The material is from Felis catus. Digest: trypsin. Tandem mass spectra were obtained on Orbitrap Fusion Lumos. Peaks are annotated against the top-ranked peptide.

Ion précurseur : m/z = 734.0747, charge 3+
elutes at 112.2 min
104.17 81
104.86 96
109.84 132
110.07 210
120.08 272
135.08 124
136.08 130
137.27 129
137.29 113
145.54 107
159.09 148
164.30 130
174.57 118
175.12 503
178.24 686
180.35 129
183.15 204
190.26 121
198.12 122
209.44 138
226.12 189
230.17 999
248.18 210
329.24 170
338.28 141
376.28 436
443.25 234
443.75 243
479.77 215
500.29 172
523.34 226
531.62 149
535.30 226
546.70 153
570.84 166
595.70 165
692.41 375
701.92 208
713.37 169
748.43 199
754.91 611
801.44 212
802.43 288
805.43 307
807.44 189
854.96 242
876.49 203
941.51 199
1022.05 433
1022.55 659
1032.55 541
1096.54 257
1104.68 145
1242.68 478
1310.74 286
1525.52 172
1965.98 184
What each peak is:
y(1) +R: 175.12
y(6): 692.41
y(7) +D: 807.44
y(9) +PQ: 1032.55
y(11) +PI: 1242.68
b(5): 802.43
b(6)^2 +R: 479.77
b(11)^2: 754.91
b(12)^2 +T: 805.43
b(13)^2 +V: 854.96
b(6)-NH3: 941.51
imm(F): 120.08
intact tag: 230.17
Proposed sequence: (tmt)-IGC(cam)LERPIPQDTVAFVR (99%)
Mods: a TMT 6/10/11-plex tag on the N-terminus and carbamidomethylation on C3
Elemental formula: C95[13C]4H163N26[15N]O27S
Calculated mass: 2199.2037 Da
Backbone bonds with an ion: 8 of 16
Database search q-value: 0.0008
Protein: Cytochrome P450 family 27 subfamily A member 1 (CYP27A1, A0ABI7YWZ8)
Location: 229-245
Organism: Felis catus
Residues whose order the peaks leave open: I1-E5, P7-I8, P9-Q10, A14-V16